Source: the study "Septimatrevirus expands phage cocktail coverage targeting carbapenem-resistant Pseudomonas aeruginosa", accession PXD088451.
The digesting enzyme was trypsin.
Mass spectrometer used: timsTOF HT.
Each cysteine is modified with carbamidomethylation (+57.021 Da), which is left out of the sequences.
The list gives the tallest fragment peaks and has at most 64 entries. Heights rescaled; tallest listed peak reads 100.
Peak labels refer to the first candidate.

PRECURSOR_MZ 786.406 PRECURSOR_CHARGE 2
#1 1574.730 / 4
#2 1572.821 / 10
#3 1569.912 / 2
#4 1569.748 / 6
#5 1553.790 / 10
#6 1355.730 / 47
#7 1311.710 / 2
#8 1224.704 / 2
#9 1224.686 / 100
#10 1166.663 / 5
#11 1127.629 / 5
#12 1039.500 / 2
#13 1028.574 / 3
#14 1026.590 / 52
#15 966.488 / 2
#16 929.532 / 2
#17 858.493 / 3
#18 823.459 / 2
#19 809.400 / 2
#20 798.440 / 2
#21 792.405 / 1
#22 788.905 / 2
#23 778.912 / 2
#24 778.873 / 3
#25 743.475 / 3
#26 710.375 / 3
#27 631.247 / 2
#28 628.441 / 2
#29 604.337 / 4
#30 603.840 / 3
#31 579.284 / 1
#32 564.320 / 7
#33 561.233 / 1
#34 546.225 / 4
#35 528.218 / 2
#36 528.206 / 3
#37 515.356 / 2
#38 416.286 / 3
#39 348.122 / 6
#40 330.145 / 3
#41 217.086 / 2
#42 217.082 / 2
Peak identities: 217.082 = b2 | 348.122 = b3 | 416.286 = y4 | 515.356 = y5 | 528.218 = b5-H2O | 546.225 = b5 | 564.320 = y11²⁺ | 603.840 = y12-H2O²⁺ | 604.337 = y12-NH3²⁺ | 628.441 = y6 | 743.475 = y7 | 858.493 = y8 | 929.532 = y9 | 1026.590 = y10 | 1127.629 = y11 | 1224.686 = y12 | 1355.730 = y13
Likeliest peptide: SEMPTPADDLVVIGK
Estimated probability: 0.99
Formula: C68H114N16O24S
Order not shown by the fragments: S1-E2, V12-K15